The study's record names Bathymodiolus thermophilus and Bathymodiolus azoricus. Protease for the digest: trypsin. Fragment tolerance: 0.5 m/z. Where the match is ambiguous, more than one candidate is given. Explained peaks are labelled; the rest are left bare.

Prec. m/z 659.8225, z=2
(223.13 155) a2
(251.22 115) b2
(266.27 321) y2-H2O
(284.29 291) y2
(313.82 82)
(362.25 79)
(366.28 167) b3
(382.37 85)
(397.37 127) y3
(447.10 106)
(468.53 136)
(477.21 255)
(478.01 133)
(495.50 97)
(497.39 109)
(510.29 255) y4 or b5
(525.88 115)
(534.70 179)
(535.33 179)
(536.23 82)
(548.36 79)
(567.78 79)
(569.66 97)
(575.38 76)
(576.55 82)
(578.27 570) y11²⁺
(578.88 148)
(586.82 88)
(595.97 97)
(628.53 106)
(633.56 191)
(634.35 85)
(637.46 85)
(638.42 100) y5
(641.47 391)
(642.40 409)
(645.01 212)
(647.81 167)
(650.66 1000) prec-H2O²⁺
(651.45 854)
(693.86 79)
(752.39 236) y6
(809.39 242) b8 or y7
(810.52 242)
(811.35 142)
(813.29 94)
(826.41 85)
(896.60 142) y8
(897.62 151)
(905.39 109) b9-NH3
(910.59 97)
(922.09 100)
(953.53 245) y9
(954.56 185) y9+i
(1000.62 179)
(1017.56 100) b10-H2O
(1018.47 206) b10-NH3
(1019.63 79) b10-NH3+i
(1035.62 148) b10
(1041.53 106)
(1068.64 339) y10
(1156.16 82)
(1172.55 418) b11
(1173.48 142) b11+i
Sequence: YSDGSGNQLIHK 99%
Calculated mass: 1317.6313 Da | Precursor mass error: -0.7 ppm | Explained intensity: 48% | Neutral mass: 1317.630 Da | Order not fixed by the main ion series: S5-G6, Q8-L9